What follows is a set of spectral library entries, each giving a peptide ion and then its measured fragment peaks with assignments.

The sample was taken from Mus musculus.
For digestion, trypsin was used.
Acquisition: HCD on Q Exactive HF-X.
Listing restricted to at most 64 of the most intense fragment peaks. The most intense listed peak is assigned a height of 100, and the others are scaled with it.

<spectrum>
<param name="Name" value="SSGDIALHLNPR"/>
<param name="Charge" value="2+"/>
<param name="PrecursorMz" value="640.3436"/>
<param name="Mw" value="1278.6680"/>
<x>101.072 102.056 110.072 120.081 129.066 129.102 136.076 147.077 175.072 175.119 185.129 187.144 201.123 214.082 215.836 233.165 251.150 255.145 260.088 272.172 286.141 303.942 318.683 329.109 347.120 357.177 375.225 386.215 400.147 410.744 414.200 418.158 428.263 432.209 442.196 460.203 467.286 495.218 499.299 503.245 513.231 524.800 527.299 531.241 553.310 596.826 631.336 636.358 644.324 650.688 700.382 749.442 753.389 764.906 765.402 781.386 820.480 820.919 828.932 894.464 933.563 1008.508 1048.589 1105.612</x>
<rel_int>5 5 9 20 5 15 6 12 21 13 5 6 5 8 6 13 5 5 6 35 6 5 15 10 59 5 9 34 5 18 5 6 7 18 7 12 27 7 47 5 12 6 6 21 26 15 13 100 7 7 7 66 7 7 12 15 94 6 14 12 17 9 5 13</rel_int>
<ann>"" "" "H immonium" "" "" "" "" "a2" "b2" "y1" "internal-IA" "" "" "b3-H2O" "" "" "internal-LH" "y2-NH3" "internal-SGD" "y2" "internal-GDI" "" "" "b4-H2O" "b4" "internal-GDIA" "y6++" "y3" "" "y7++" "" "" "" "a5" "b5-H2O" "b5" "y8++" "" "y4" "a6" "b6-H2O" "y9++" "" "b6" "y10++" "y11++" "p-H2O++" "y5" "b7" "" "" "y6" "a8" "" "" "b8" "y7" "" "" "b9" "y8" "b10" "y9" "y10"</ann>
</spectrum>
Confidence in the match: almost certain, 99%

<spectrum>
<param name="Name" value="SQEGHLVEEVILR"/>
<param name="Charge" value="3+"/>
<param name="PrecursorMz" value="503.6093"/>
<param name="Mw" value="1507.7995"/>
<x>101.071 102.056 105.066 110.072 120.081 129.103 130.086 136.076 147.077 147.113 157.097 159.092 173.129 175.119 181.062 185.165 187.144 191.086 199.181 201.124 213.160 215.140 216.098 216.461 219.081 246.128 248.162 251.150 288.203 301.118 303.921 324.129 325.187 332.162 351.691 401.287 437.216 470.575 471.785 500.357 522.327 526.987 539.223 554.329 564.334 629.404 635.280 635.414 637.415 638.358 647.372 647.863 652.301 675.406 702.382 720.401 758.443 773.407 788.493 809.385 849.450 857.511 908.455 970.594</x>
<rel_int>24 29 45 49 60 100 14 56 15 27 28 15 16 56 21 14 34 23 29 17 13 19 43 23 31 17 18 14 35 15 15 25 12 18 13 43 11 17 27 45 16 21 12 12 16 33 20 15 14 16 26 15 12 40 20 20 58 13 25 24 29 38 18 31</rel_int>
<ann>"Q immonium" "E immonium" "" "H immonium" "" "" "" "" "" "" "" "" "" "y1" "" "" "" "" "" "" "" "" "b2" "" "" "" "" "" "y2" "" "" "internal-EGH" "" "" "" "y3" "internal-EGHL" "" "" "y4" "" "" "b5" "y9++" "" "y5" "b6-NH3" "" "" "y11-H2O++" "y11++" "" "b6" "" "y12-H2O++" "" "y6" "" "" "" "" "y7" "" "y8"</ann>
</spectrum>
Confidence in the match: almost certain, 99%